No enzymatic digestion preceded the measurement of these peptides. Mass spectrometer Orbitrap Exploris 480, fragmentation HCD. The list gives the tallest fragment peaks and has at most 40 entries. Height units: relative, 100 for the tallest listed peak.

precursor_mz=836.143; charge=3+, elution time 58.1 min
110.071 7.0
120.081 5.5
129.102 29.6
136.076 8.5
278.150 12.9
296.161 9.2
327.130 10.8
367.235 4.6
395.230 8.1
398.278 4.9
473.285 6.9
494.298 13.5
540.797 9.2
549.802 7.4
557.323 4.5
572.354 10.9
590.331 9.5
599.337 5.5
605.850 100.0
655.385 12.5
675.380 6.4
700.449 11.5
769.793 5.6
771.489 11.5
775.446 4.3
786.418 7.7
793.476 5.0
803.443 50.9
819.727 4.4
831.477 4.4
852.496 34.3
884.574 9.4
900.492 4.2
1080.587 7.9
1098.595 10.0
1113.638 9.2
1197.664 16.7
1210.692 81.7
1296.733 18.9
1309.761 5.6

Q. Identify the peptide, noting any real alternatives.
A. KVGINYQPPTVVPGGDLAKVQRAV
Match probability: 0.99

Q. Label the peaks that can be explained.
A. imm. Y (136.076), internal PPT-18 (278.150), internal PPT (296.161), internal PGGD (327.130), internal PPTV (395.230), b4 (398.278), y4 (473.285), internal PPTVV (494.298), b10-18^2+ (540.797), b10^2+ (549.802), y11^2+ (557.323), y5 (572.354), b11-18^2+ (590.331), b11^2+ (599.337), y12^2+ (605.850), y13^2+ (655.385), b6 (675.380), y6 (700.449), y7 (771.489), a7 (775.446), b7-17 (786.418), b7 (803.443), y17^2+ (852.496), y8 (884.574), b8 (900.492), b10-18 (1080.587), b10 (1098.595), y11 (1113.638), b11 (1197.664), y12 (1210.692), b12 (1296.733), y13 (1309.761)

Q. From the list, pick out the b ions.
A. b4, b6, b7, b8, b10, b11 and b12.

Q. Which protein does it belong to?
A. Tubulin alpha-1A chain (TUBA1A, Q71U36, Homo sapiens), residues 352 to 375 (shared; other genes: 6).

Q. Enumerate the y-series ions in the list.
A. y4, y5, y6, y7, y8, y11, y12, y13 and y17.